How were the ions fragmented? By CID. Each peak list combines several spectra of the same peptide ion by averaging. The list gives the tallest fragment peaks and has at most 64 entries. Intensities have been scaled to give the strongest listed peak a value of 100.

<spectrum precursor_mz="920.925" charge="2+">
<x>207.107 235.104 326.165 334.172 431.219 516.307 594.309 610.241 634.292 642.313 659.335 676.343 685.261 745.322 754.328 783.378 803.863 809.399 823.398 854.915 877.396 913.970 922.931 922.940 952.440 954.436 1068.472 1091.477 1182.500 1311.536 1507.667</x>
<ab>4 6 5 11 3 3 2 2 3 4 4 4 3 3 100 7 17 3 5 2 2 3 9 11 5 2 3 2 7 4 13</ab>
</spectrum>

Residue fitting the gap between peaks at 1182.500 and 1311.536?
The match is glutamate (E): gap 129.036, residue mass 129.043.

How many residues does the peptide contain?
A total of 15 residues.

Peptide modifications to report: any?
Yes, it carries carbamidomethylation on C11.

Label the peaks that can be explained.
516.307 -> y4; 676.343 -> y5; 823.398 -> y6; 952.440 -> y7; 1182.500 -> y9; 1311.536 -> y10; 1507.667 -> y12; 754.328 -> y12^2; 803.863 -> y13^2; 877.396 -> y14^2; 235.104 -> b2; 334.172 -> b3; 431.219 -> b4; 659.335 -> b6; 745.322 -> y12-H2O^2; 207.107 -> a2; 326.165 -> PVE internal; 685.261 -> PVEDDE internal

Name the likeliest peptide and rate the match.
SFVPVEDDEFC(+57.02)DILR
P(correct): 99%

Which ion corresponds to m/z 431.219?
At m/z 431.219 the ion is b4, which denotes the first 4 residues (SFVP), charge 1+.

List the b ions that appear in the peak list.
b2, b3, b4 and b6.

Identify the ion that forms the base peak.
The peak at m/z 754.328 is the ion y12^2, which here means the last 12 residues (PVEDDEFCDILR), charge 2+.

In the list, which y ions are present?
y4, y5, y6, y7, y9, y10, y12, y13 and y14.